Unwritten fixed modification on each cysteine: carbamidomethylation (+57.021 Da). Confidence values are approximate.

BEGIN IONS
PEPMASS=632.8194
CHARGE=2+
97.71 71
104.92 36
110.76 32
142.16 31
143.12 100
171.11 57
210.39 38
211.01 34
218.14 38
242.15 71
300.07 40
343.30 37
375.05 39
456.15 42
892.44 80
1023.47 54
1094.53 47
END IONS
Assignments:
y(8) 892.44
y(9) +M 1023.47
y(10) +A 1094.53
b(2) +AV 171.11
b(3) +A 242.15
a(2) 143.12
Peptide candidates:
  AVAMSSGQTKER: 0.75
Precursor neutral mass: 1263.624 Da

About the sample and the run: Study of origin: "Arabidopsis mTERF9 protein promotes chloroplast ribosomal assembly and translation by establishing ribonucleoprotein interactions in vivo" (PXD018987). The specimen is from Arabidopsis thaliana. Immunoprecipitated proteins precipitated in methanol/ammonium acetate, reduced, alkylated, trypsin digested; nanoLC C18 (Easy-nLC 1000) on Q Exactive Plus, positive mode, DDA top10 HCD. Protease for the digest: trypsin.